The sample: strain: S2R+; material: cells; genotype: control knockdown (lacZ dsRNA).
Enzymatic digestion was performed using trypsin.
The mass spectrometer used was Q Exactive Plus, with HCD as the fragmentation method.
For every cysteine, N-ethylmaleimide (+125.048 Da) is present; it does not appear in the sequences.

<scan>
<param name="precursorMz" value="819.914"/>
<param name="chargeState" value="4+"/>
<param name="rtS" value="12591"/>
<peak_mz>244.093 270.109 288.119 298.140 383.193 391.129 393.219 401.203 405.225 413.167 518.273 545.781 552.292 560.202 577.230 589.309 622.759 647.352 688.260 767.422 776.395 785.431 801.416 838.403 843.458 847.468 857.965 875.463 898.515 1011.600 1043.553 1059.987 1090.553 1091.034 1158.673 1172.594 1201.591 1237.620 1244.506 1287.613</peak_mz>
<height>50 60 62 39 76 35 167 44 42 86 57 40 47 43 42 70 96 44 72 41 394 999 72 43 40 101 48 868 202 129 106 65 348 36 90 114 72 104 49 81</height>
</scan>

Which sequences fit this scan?
TFRIEEVPAEDM(ox)QLAENEFLIPVAHFSK
Confidence in the match: firm
Runners-up: none close

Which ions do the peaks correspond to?
244.093 (internal-EN) | 298.140 (internal-PAE) | 391.129 (internal-DM(ox)Q) | 393.219 (y7^2) | 405.225 (b3) | 413.167 (internal-PAED) | 518.273 (y4) | 552.292 (internal-PVAHF) | 560.202 (internal-PAEDM(ox)) | 589.309 (y5) | 647.352 (b5) | 688.260 (internal-PAEDM(ox)Q) | 767.422 (y7-H2O) | 776.395 (b6) | 785.431 (y7) | 801.416 (y14^2) | 838.403 (b14^2) | 847.468 (a7) | 857.965 (y15^2) | 875.463 (b7) | 898.515 (y8) | 1011.600 (y9) | 1043.553 (b9) | 1059.987 (b18^2) | 1158.673 (y10) | 1172.594 (b10) | 1201.591 (y21^2) | 1287.613 (b11)

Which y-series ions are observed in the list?
y4, y5, y7, y8, y9, y10, y14, y15 and y21.

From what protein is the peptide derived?
Ubiquitin carboxyl-terminal hydrolase 7 (Usp7, Q9VYQ8), residues 1001 to 1028.